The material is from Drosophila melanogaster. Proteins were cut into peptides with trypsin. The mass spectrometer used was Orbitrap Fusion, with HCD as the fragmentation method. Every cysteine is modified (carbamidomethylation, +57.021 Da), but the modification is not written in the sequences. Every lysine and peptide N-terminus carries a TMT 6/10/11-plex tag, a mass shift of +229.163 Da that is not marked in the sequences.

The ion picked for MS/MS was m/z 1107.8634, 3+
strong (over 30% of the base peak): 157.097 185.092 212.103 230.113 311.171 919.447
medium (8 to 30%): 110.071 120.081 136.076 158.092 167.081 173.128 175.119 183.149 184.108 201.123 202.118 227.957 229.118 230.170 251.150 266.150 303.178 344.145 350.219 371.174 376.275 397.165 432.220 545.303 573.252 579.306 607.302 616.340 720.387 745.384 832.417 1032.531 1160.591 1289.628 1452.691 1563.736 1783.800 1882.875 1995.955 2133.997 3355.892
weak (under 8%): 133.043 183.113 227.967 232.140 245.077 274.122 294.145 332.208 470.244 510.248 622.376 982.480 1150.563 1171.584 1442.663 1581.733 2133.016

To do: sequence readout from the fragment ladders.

At charge 3+, a precursor m/z of 1107.8634 gives a neutral mass of 3320.568 Da.

The y series is read from the C-terminus and starts from water plus a proton (19.018):
y1 175.119: +156.101 = R
y2 232.140: +57.021 = G
y3 303.178: +71.038 = A
y4 432.220: +129.042 = E
y5 545.303: +113.083 = L/I
y6 616.340: +71.037 = A
y7 745.384: +129.044 = E
y8 832.417: +87.033 = S
y9 919.447: +87.030 = S
y10 1032.531: +113.084 = L/I
y11 1160.591: +128.060 = Q
y12 1289.628: +129.037 = E
y13 1452.691: +163.063 = Y
y14 1581.733: +129.042 = E
y16 1783.800: +202.067 = possibly A + M, or D + S
y17 1882.875: +99.075 = V
y18 1995.955: +113.080 = L/I
y19 2133.016: +137.061 = H
From the last y ion to the intact peptide (MH+): 1188.56 = a stretch of undetermined residues

Putting the steps together: [1188.56]HLV[202.067]EYEQLSSEALEAGR. This is not a full sequence. L stands for leucine or isoleucine, which have the same mass.

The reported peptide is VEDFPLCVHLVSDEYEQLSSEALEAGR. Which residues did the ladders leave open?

1188.56 = (+229.16)-VEDFPLC(+57.02)V (calculated 1188.605)
202.067 = SD (calculated 202.059)
Whole peptide: calculated 3320.607 Da, measured 3320.568.

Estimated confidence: fairly high
Marked peaks:
110.071 → imm. H
120.081 → imm. F
133.043 → imm. C(cam)
136.076 → imm. Y
158.092 → y1-NH3
175.119 → y1
230.170 → whole tag
232.140 → y2
303.178 → y3
350.219 → int. VHL
371.174 → int. PLC
397.165 → int. CVH
432.220 → y4
470.244 → int. PLCV
510.248 → int. LCVH
545.303 → y5
607.302 → int. PLCVH
616.340 → y6
720.387 → int. PLCVHL
745.384 → y7
832.417 → y8
919.447 → y9
1032.531 → y10
1160.591 → y11
1289.628 → y12
1452.691 → y13
1563.736 → y14-H2O
1581.733 → y14
1783.800 → y16
1882.875 → y17
1995.955 → y18
2133.016 → y19